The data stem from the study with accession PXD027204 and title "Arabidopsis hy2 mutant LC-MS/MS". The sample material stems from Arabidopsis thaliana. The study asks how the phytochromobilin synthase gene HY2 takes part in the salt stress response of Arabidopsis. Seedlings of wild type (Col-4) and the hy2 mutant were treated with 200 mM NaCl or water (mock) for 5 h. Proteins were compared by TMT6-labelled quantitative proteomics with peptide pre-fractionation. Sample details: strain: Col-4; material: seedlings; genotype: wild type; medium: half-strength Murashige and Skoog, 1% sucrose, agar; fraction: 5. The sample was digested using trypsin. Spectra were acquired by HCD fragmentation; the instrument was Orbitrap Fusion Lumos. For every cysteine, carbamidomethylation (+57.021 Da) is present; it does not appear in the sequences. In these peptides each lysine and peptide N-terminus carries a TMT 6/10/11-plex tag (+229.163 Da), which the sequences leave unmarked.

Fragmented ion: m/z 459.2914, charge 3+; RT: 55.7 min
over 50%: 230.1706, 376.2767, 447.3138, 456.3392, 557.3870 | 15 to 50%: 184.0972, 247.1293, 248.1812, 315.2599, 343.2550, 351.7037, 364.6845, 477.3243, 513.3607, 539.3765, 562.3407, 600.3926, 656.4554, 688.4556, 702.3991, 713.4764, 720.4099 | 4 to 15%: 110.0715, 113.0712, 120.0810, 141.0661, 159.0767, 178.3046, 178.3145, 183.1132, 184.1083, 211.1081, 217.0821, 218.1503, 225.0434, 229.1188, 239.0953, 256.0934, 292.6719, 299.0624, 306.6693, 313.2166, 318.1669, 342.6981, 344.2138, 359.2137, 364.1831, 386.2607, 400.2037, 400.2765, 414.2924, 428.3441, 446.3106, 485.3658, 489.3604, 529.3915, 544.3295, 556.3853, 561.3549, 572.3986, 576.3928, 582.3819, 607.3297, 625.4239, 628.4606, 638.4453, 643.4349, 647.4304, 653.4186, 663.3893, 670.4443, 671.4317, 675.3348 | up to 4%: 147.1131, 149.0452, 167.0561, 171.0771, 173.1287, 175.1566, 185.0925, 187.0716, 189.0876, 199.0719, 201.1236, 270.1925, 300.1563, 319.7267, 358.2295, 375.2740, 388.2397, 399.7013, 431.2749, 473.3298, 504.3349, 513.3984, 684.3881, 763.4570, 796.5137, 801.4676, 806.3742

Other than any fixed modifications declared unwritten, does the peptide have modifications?
No, none to report.

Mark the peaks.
[(376.2767, "y1+ +K"), (447.3138, "y2+ +A"), (562.3407, "y3+ +D"), (663.3893, "y4+ +T"), (720.4099, "y5+ +G"), (343.2550, "b1+ +I"), (456.3392, "b2+ +I"), (557.3870, "b3+ +T"), (656.4554, "b4+ +V"), (713.4764, "b5+ +G"), (544.3295, "y3-H2O+"), (702.3991, "y5-H2O+"), (351.7037, "y5-H2O++"), (801.4676, "y6-H2O+"), (539.3765, "b3-H2O+"), (638.4453, "b4-H2O+"), (796.5137, "b6-H2O+"), (315.2599, "a1+"), (428.3441, "a2+"), (529.3915, "a3+"), (628.4606, "a4+"), (141.0661, "int GT-H2O"), (159.0767, "int GT"), (173.1287, "int TV-CO"), (183.1132, "int TV-H2O"), (187.0716, "int DA"), (189.0876, "int TD-CO"), (199.0719, "int TD-H2O"), (201.1236, "int TV"), (217.0821, "int TD"), (230.1706, "tag ion")]

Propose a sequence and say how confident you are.
IITVGTDAK, almost certain